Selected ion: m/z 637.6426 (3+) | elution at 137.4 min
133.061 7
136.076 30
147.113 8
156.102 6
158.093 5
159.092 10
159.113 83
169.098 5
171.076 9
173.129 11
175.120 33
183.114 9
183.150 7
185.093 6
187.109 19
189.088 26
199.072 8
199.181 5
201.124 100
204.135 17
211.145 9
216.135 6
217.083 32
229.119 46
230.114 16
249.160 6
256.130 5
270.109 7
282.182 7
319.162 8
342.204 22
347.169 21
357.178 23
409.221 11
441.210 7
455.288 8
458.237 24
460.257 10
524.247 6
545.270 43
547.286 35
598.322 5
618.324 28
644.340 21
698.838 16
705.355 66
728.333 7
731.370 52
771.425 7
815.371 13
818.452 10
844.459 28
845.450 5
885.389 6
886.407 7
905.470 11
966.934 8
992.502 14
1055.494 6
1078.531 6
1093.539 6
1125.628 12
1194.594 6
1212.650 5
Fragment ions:
m/z 201.124: a2
m/z 705.355: y7
m/z 229.119: b2
m/z 547.286: y5
m/z 175.120: y1
m/z 618.324: y6
m/z 357.178: b3
m/z 347.169: y3
m/z 992.502: y10
m/z 905.470: y9
m/z 460.257: y4
m/z 1093.539: y11
m/z 1194.594: y12
m/z 158.093: y1-NH3
Best candidate: DIQMTQTTSSLSASLGDR
Confidence: 99%
Mods: none
Molecular formula: C76H131N23O32S
Calculated monoisotopic mass: 1909.9051 Da
Observed mass: 1909.906 Da
Residues the ladder does not order: D1-I2, M4-Q6, S10-L11, G16-D17

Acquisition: Protein cleavage by trypsin. Instrument used: Q Exactive HF. Fragmentation used: HCD.